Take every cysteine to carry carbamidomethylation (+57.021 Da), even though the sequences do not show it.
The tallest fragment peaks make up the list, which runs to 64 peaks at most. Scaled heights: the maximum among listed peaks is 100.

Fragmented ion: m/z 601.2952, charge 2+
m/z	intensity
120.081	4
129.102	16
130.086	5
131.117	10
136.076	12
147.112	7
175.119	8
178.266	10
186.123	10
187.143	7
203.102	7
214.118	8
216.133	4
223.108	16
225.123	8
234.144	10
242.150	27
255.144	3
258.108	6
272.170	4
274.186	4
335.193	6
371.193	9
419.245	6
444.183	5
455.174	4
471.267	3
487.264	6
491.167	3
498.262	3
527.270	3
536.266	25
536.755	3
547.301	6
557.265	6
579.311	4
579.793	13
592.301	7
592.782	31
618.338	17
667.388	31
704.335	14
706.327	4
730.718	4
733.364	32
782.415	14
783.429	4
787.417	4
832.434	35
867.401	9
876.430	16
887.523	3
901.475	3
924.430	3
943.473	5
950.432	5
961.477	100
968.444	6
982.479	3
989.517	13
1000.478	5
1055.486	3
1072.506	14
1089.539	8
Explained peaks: {"147.112": "y1", "234.144": "y2", "335.193": "y3", "498.262": "y4", "444.183": "b3", "557.265": "b4", "704.335": "b5", "867.401": "b6", "968.444": "b7", "1055.486": "b8", "129.102": "y1-H2O", "130.086": "y1-NH3", "216.133": "y2-H2O", "371.193": "y6-NH3^2", "950.432": "b7-H2O", "592.301": "precursor-H2O^2", "592.782": "precursor-NH3^2", "120.081": "immonium F", "136.076": "immonium Y"}
Interpretation: (carb)-REDIFYTSK (65%)
Neutral mass: 1200.576 Da

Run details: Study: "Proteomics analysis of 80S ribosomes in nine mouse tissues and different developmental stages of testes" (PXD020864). The analysed material came from Mus musculus. The sample: material: liver; time: adult; extract: 80S ribosome (monosome) proteins. The protein sample was treated with trypsin for digestion. Data were collected with HCD fragmentation on Orbitrap Fusion Lumos.